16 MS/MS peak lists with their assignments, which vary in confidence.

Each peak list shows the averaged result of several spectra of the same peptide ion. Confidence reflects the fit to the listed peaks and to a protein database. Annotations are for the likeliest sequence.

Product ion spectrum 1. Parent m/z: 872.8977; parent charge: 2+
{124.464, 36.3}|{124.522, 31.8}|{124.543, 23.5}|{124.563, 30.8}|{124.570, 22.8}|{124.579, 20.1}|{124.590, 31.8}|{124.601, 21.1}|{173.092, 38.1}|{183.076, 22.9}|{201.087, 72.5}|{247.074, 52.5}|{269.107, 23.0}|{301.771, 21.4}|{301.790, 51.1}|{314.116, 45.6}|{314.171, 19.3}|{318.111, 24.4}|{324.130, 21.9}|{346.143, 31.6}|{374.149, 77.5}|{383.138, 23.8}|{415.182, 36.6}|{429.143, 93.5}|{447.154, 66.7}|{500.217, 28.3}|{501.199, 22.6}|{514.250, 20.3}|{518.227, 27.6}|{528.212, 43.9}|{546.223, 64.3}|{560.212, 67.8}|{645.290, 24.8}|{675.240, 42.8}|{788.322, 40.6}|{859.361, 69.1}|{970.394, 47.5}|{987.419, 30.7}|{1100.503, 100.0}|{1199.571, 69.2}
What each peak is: 173.092 -> a_2 | 183.076 -> b_2-H2O | 201.087 -> b_2 | 247.074 -> MD internal | 269.107 -> HM internal | 314.116 -> b_3-H2O | 314.171 -> DVV internal | 318.111 -> AMD internal | 324.130 -> GEH internal | 346.143 -> MDV internal | 374.149 -> y_3 | 415.182 -> LDGE internal | 429.143 -> b_4-H2O | 447.154 -> b_4 | 518.227 -> a_5 | 528.212 -> b_5-H2O | 546.223 -> b_5 | 560.212 -> y_5 | 645.290 -> b_6 | 675.240 -> y_6 | 788.322 -> y_7 | 859.361 -> y_8 | 970.394 -> y_9-NH3 | 987.419 -> y_9 | 1100.503 -> y_10 | 1199.571 -> y_11
Possible identities:
  EAMDVVLQALDGEHMS, probability 99%
Monoisotopic mass: 1743.7808 Da; Organism: Escherichia coli; Residues the ladder does not order: E1-A2, M3-D4, G12-E13, H14-S16

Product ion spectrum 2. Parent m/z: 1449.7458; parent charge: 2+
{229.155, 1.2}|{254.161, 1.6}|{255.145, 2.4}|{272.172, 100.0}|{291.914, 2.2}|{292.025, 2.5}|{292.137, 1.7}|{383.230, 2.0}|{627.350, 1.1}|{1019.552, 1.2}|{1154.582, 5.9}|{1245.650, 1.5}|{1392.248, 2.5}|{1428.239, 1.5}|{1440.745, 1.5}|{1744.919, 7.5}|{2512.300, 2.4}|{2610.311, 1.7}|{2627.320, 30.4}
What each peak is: 254.161 -> y_2-H2O | 255.145 -> y_2-NH3 | 272.172 -> y_2 | 1019.552 -> b_9 | 1154.582 -> y_11 | 1245.650 -> b_11 | 1392.248 -> y_26 2+ | 1440.745 -> p-H2O 2+ | 1744.919 -> b_16 | 2512.300 -> b_24 | 2610.311 -> b_25-NH3 | 2627.320 -> b_25
Possible identities:
  DYLVVATTRPETLLGDTGVAVNPEDPR, probability 60%

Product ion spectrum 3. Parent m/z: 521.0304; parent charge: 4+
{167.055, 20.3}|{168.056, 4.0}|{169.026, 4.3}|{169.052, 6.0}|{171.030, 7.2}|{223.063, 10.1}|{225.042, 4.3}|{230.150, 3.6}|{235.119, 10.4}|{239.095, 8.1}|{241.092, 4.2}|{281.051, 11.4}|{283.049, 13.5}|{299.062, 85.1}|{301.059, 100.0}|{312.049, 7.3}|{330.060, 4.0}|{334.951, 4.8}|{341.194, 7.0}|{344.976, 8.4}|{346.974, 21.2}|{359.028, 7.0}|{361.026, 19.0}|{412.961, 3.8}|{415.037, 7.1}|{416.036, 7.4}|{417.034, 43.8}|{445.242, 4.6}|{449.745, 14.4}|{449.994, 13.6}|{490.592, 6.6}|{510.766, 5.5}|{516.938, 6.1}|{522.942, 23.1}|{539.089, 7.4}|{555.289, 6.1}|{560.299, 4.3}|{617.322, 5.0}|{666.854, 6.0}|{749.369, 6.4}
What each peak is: 341.194 -> y_3 | 449.745 -> y_17 4+ | 449.994 -> y_17 4+ isotope | 490.592 -> y_14 3+ | 510.766 -> y_10 2+ | 522.942 -> y_15 3+ | 555.289 -> y_5 | 560.299 -> y_11 2+ | 617.322 -> y_12 2+ | 749.369 -> y_7
Possible identities:
  ERTKPHVNVGTIGHVDHGK, probability 90%
Monoisotopic mass: 2080.0926 Da; Residues the ladder does not order: E1-R2, T3-K4, H6-V7, G10-I12, G13-H14, V15-D16, H17-K19

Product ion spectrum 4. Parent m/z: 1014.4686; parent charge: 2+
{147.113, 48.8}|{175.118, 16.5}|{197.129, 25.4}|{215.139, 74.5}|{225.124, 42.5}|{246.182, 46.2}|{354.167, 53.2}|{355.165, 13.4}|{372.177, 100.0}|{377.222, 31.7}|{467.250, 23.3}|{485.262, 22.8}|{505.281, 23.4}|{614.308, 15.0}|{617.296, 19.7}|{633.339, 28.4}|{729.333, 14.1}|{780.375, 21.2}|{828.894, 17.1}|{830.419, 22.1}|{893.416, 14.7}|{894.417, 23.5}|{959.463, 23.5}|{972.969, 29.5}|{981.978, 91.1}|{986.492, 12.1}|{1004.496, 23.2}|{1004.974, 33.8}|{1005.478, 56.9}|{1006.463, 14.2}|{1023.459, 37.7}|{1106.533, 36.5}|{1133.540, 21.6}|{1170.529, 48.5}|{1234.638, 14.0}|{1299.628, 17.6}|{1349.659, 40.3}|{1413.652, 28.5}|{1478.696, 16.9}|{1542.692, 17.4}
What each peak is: 147.113 -> y_1 | 215.139 -> a_2 | 225.124 -> b_2-H2O | 246.182 -> y_2 | 354.167 -> b_3-H2O | 355.165 -> b_3-H2O isotope | 372.177 -> b_3 | 377.222 -> y_3 | 467.250 -> b_4-H2O | 485.262 -> b_4 | 505.281 -> y_4 | 614.308 -> b_5 | 633.339 -> y_6 | 729.333 -> b_6 | 780.375 -> y_7 | 828.894 -> y_14 2+ | 893.416 -> y_15 2+ | 986.492 -> b_8-H2O | 1004.496 -> b_8 | 1133.540 -> b_9
Possible identities:
  EIELEDKFEN[Deamidated]M[Oxidation]GAQMVK, probability 99%
Monoisotopic mass: 2026.9227 Da; Organism: Escherichia coli; Residues the ladder does not order: E1-I2, K7-F8, G12-A13

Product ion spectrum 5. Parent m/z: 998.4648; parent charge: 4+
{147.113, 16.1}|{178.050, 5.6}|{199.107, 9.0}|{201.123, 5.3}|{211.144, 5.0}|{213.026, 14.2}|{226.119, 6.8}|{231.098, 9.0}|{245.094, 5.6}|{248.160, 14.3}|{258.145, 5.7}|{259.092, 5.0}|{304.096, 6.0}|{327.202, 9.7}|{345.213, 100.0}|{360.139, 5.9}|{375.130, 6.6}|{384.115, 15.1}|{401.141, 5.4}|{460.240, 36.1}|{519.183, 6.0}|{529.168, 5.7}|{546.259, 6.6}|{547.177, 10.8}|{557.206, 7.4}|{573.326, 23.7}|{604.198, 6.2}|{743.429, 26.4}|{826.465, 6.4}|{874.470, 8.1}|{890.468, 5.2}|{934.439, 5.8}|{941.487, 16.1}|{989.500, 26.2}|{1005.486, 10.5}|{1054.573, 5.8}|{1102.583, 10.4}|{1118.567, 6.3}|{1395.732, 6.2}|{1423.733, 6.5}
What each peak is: 147.113 -> y_1 | 199.107 -> a_2 | 201.123 -> TV internal | 231.098 -> TE internal | 248.160 -> y_2 | 259.092 -> EE internal | 304.096 -> DMG internal | 327.202 -> y_3-H2O | 345.213 -> y_3 | 360.139 -> TEE internal | 460.240 -> y_4 | 573.326 -> y_5 | 743.429 -> y_7 | 874.470 -> y_8 | 989.500 -> y_9 | 1102.583 -> y_10
Possible identities:
  EPSVVANTVKGGDGNYGYNAATEEYGNMIDMGILDPTK, probability 60%

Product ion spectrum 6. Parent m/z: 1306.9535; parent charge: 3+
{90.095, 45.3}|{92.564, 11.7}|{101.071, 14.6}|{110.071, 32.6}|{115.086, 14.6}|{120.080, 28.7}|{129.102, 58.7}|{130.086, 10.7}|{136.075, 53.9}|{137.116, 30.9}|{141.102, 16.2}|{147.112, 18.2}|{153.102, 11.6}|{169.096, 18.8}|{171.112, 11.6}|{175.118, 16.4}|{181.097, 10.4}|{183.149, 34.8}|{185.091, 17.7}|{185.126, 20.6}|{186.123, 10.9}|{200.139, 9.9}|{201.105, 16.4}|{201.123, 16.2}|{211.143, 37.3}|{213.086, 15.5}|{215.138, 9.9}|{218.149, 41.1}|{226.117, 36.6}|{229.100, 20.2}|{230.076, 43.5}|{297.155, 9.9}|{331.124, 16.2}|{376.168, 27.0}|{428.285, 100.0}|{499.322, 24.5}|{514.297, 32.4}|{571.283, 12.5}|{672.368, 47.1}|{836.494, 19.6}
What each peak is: 101.071 -> imm. Q | 120.080 -> imm. F | 129.102 -> y_1-H2O | 130.086 -> y_1-NH3 | 136.075 -> imm. Y | 147.112 -> y_1 | 200.139 -> y_2-H2O | 201.123 -> y_2-NH3 | 218.149 -> y_2 | 230.076 -> b_2 | 331.124 -> b_3 | 376.168 -> PMF internal | 428.285 -> y_4 | 499.322 -> y_5
Possible identities:
  DNTPMFVKGANFDKYAGQDIVSNASC[Carbamidomethyl]TTNC[Carbamidomethyl]LAPLAK, probability 60%

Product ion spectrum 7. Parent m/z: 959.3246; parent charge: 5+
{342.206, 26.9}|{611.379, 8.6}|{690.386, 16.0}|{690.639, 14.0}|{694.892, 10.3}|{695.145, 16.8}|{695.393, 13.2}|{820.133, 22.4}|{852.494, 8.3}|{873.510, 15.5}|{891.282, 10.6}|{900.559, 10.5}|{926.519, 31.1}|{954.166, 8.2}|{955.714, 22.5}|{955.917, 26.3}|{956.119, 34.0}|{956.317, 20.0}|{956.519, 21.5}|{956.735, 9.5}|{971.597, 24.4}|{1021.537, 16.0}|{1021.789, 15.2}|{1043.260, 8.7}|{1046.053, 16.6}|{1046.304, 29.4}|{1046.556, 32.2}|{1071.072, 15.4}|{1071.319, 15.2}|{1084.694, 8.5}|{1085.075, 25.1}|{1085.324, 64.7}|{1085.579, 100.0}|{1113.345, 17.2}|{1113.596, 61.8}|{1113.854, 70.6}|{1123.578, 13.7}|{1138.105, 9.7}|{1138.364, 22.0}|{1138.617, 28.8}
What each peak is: 342.206 -> b_3 | 611.379 -> b_6 | 873.510 -> y_16 2+ | 900.559 -> y_8 | 971.597 -> y_9 | 1046.556 -> b_18-NH3 2+ | 1084.694 -> y_10
Possible identities:
  ELVLGVVSHNFRPEFIN[Deamidated]RIDEVVVFHPLGEQHIASIAQIQLK, probability 30%
  ELVLGVVSHN[Deamidated]FRPEFINRIDEVVVFHPLGEQHIASIAQIQLK, probability 30%

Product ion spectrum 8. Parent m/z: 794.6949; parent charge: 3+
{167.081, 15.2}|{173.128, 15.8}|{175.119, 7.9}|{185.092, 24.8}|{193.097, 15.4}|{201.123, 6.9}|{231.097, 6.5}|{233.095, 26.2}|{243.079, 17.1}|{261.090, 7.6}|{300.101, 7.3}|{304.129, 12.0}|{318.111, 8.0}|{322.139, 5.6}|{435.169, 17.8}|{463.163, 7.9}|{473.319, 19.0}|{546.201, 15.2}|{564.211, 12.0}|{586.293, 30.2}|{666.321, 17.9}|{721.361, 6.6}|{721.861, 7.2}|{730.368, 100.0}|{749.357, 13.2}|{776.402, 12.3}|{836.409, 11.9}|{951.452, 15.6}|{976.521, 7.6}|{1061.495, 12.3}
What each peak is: 173.128 -> LS-CO internal | 201.123 -> LS internal | 231.097 -> TE internal | 233.095 -> a_2 | 243.079 -> b_2-H2O | 261.090 -> b_2 | 300.101 -> b_3-H2O | 304.129 -> GYT-H2O internal | 318.111 -> b_3 | 322.139 -> GYT internal | 463.163 -> b_4-H2O | 473.319 -> y_4 | 564.211 -> b_5-H2O | 721.361 -> y_13-H2O 2+ | 721.861 -> y_13-NH3 2+ | 730.368 -> y_13 2+ | 776.402 -> y_7 | 836.409 -> y_15 2+ | 951.452 -> y_17 2+ | 976.521 -> y_9 | 1061.495 -> y_19 2+
Possible identities:
  EMGYTEPDPRDDLSGMDVARK, probability 90%
Monoisotopic mass: 2381.0628 Da; Organism: Escherichia coli; Residues the ladder does not order: E1-M2, T5-E6, P7-D8, P9-D12, L13-S14, G15-D17, V18-K21

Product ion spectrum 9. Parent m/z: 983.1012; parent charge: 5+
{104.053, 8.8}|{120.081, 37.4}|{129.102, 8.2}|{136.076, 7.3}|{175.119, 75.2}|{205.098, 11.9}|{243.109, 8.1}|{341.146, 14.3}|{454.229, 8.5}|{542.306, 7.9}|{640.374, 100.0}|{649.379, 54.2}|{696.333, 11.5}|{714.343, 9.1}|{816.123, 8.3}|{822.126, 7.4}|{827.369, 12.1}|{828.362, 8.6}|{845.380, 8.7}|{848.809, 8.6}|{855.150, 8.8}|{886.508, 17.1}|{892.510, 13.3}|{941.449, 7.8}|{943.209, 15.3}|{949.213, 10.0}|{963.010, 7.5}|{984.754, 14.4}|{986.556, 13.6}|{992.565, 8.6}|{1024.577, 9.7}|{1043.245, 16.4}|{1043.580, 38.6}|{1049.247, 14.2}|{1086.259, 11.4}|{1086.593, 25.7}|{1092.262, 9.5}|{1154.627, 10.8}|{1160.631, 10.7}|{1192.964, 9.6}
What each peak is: 104.053 -> imm. M | 120.081 -> imm. F | 175.119 -> y_1 | 205.098 -> GF internal | 243.109 -> NQ internal | 341.146 -> b_3-H2O | 454.229 -> b_4-H2O | 640.374 -> y_11-H2O 2+ | 649.379 -> y_11 2+ | 696.333 -> b_6-H2O | 714.343 -> b_6 | 827.369 -> b_7-H2O | 828.362 -> b_7-NH3 | 845.380 -> b_7 | 892.510 -> y_24 3+ | 941.449 -> b_8-NH3 | 949.213 -> y_26 3+
Possible identities:
  EQTLNQMLVEMDGFEGN[Deamidated]EGIIVIAATNRPDVLDPALLRPGRFDR, probability 30%
  EQTLNQMLVEMDGFEGNEGIIVIAATN[Deamidated]RPDVLDPALLRPGRFDR, probability 30%

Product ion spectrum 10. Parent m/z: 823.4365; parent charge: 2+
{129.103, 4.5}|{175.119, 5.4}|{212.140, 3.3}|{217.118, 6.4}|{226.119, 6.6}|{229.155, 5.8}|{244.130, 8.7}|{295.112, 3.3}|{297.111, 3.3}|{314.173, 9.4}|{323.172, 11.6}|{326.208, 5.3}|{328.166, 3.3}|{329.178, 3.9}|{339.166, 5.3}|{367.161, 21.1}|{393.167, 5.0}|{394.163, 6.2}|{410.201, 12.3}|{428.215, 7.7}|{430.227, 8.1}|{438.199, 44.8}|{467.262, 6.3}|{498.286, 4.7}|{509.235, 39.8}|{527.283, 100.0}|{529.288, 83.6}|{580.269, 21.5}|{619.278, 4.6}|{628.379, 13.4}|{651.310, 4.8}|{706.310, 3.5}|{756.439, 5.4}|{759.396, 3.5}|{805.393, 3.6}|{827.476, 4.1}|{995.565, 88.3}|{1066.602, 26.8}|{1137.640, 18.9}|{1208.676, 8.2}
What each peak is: 175.119 -> y_1 | 226.119 -> QP internal | 339.166 -> a_4 | 367.161 -> b_4 | 410.201 -> a_5 | 438.199 -> b_5 | 498.286 -> y_10 2+ | 509.235 -> b_6 | 580.269 -> b_7 | 628.379 -> y_6 | 651.310 -> b_8 | 756.439 -> y_7 | 827.476 -> y_8 | 995.565 -> y_10 | 1066.602 -> y_11 | 1137.640 -> y_12 | 1208.676 -> y_13
Possible identities:
  E[Glu->pyro-Glu]SAPAAAAPAAQPTLAAR, probability 99%
Monoisotopic mass: 1644.8584 Da; Residues the ladder does not order: E1-P4, P9-A10, P13-A17

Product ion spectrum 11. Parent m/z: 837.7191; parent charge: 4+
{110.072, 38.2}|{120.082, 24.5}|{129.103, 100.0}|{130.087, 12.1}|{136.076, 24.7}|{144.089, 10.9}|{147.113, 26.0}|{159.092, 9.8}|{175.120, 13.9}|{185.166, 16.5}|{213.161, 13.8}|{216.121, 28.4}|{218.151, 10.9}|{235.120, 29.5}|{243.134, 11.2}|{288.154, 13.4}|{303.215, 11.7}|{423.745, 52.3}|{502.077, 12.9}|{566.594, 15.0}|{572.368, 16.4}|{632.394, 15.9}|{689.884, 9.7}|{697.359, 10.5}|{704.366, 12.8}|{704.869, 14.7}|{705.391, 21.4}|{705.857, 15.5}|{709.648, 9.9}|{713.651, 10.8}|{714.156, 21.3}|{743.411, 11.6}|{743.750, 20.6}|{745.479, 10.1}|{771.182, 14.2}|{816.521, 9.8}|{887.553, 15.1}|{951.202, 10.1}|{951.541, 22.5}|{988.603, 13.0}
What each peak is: 110.072 -> imm. H | 129.103 -> y_1-H2O | 130.087 -> y_1-NH3 | 147.113 -> y_1 | 218.151 -> y_2 | 632.394 -> y_6 | 745.479 -> y_7 | 816.521 -> y_8 | 887.553 -> y_9 | 951.202 -> y_28 3+ | 951.541 -> y_28 3+ isotope | 988.603 -> y_10
Possible identities:
  E[Glu->pyro-Glu]RTKPHVNVGTIGHVDHGKTTLTAAITTVLAK, probability 90%
Monoisotopic mass: 3346.8474 Da; Residues the ladder does not order: E1-K4, P5-L22, T27-L30

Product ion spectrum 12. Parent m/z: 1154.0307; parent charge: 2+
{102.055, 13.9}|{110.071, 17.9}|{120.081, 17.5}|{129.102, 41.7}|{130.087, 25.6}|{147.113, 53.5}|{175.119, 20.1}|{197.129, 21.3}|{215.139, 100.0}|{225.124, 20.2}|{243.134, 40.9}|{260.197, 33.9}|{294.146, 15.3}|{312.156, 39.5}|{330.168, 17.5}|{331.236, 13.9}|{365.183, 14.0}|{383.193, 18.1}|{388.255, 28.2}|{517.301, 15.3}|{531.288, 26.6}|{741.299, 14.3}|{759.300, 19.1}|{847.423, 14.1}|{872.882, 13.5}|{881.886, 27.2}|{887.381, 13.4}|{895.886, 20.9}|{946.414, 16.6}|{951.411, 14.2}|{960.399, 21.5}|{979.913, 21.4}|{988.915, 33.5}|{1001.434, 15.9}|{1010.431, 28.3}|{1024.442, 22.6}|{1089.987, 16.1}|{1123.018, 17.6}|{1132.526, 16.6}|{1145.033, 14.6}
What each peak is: 102.055 -> a_1 | 120.081 -> imm. F | 129.102 -> y_1-H2O | 130.087 -> y_1-NH3 | 147.113 -> y_1 | 215.139 -> a_2 | 225.124 -> b_2-H2O | 243.134 -> b_2 | 260.197 -> y_2 | 312.156 -> b_3-H2O | 330.168 -> b_3 | 331.236 -> y_3 | 383.193 -> b_4-H2O | 388.255 -> y_4 | 517.301 -> y_5 | 847.423 -> y_9 | 1024.442 -> y_21-NH3 2+ | 1145.033 -> p-H2O 2+
Possible identities:
  ELSAEGFNFIGTGVSGGEEGALK plus a potassium ion in place of a proton (+37.956 Da), site not determined, probability 90%
Organism: Escherichia coli

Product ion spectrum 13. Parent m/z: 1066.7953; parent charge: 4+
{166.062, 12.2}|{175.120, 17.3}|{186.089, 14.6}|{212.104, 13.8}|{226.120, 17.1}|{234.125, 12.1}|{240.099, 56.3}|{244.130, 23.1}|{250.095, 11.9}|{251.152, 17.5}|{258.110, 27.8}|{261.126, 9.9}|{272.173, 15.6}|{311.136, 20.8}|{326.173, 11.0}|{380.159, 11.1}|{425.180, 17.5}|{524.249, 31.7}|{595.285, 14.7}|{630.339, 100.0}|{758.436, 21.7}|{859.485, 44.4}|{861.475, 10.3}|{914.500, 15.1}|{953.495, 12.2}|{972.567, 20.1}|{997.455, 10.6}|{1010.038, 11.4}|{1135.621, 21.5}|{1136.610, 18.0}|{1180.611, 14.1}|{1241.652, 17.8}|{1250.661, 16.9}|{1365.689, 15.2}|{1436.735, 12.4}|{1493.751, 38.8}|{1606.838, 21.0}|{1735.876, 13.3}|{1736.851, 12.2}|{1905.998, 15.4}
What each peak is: 175.120 -> y_1 | 186.089 -> AN internal | 212.104 -> NP internal | 240.099 -> b_2-H2O | 244.130 -> DK internal | 258.110 -> b_2 | 272.173 -> y_2 | 311.136 -> b_3-H2O | 425.180 -> b_4-H2O | 524.249 -> b_5-H2O | 595.285 -> b_6-H2O | 630.339 -> y_5 | 758.436 -> y_6 | 859.485 -> y_7 | 953.495 -> y_17 2+ | 972.567 -> y_8 | 1010.038 -> y_18 2+ | 1135.621 -> y_9 | 1136.610 -> y_9 isotope | 1241.652 -> y_33 3+ | 1250.661 -> y_10 | 1365.689 -> y_11 | 1436.735 -> y_12 | 1493.751 -> y_13 | 1606.838 -> y_14 | 1735.876 -> y_15 | 1736.851 -> y_15 isotope | 1905.998 -> y_17
Possible identities:
  EQANVALMFLTGRDN[Deamidated]EVDKILGLEIGADDYITKPFNPR, probability 90%
Monoisotopic mass: 4263.1522 Da; Organism: Escherichia coli; Residues the ladder does not order: E1-Q2, A3-V5, A6-I20, G22-L23, P34-N36

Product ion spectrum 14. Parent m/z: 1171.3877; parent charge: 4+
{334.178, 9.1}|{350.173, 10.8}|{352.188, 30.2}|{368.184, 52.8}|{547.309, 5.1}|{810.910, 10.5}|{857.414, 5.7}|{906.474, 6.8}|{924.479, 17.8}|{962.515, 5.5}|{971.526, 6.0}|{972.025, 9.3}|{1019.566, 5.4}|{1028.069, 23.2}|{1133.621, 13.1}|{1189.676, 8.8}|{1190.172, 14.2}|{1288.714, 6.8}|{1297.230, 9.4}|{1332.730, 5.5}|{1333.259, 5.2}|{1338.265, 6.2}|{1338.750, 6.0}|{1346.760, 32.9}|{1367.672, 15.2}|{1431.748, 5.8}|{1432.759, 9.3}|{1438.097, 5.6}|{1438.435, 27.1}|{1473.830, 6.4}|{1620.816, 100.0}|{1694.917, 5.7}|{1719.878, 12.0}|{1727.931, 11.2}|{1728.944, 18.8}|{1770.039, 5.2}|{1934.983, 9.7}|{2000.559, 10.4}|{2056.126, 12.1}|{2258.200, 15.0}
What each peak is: 334.178 -> VSF internal | 547.309 -> y_5 | 810.910 -> y_15 2+ | 924.479 -> y_17 2+ | 962.515 -> b_19-H2O 2+ | 971.526 -> b_19 2+ | 972.025 -> b_19 2+ isotope | 1367.672 -> y_12 | 1438.097 -> y_42 3+ | 1438.435 -> y_42 3+ isotope | 1620.816 -> y_15 | 1694.917 -> y_33 2+ | 1719.878 -> y_16 | 1934.983 -> y_18 | 2258.200 -> y_21
Possible identities:
  ELKGKQPGEVEVPVIGGHSGVTILPLLSQVPGVSFTEQEVADLTK, probability 60%

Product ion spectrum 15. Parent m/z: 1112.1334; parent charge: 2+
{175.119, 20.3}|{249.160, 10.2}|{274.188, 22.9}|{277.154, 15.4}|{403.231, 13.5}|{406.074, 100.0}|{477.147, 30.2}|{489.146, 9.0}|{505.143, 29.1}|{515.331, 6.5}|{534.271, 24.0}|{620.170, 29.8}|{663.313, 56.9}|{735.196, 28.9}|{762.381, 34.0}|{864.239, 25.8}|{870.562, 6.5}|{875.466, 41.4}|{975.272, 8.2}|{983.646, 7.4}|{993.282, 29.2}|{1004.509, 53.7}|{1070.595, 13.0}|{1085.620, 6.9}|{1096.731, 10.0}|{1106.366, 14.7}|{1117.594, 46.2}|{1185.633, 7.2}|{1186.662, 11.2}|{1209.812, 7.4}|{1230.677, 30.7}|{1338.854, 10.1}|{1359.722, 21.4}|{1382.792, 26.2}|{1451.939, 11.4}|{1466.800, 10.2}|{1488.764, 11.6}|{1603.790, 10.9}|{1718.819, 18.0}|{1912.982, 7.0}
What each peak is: 175.119 -> y_1 | 274.188 -> y_2 | 515.331 -> y_5 | 870.562 -> y_8 | 983.646 -> y_9 | 1096.731 -> y_10 | 1209.812 -> y_11 | 1338.854 -> y_12 | 1451.939 -> y_13
Possible identities:
  EGVQ[Deamidated]EDILEILLNLKGLAVR, probability 90%
Monoisotopic mass: 2222.2522 Da; Organism: Escherichia coli; Residues the ladder does not order: E1-I7, N13-K15, G16-A18

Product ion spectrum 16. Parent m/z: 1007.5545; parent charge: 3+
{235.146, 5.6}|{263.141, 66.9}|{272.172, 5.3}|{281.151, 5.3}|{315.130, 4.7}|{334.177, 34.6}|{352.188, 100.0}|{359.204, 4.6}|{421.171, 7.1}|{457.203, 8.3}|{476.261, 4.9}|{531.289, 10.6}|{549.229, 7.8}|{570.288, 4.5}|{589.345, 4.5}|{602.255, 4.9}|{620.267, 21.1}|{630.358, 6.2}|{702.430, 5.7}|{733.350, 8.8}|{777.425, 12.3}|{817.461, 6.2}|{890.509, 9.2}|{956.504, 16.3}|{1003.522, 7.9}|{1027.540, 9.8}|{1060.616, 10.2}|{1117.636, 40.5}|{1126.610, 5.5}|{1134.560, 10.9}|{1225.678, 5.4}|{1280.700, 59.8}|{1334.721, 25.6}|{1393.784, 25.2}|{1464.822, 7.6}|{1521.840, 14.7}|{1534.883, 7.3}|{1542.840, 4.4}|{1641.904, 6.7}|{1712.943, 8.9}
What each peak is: 956.504 -> y_8 | 1027.540 -> y_9 | 1126.610 -> y_10 | 1225.678 -> y_11 | 1334.721 -> y_25 2+ | 1534.883 -> y_14
Possible identities:
  E[Glu->pyro-Glu]LKHGPLALIDADMPVIVVAPNNELLEK, probability 60%

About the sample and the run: The sample comes from Escherichia coli. Fragmentation used: HCD.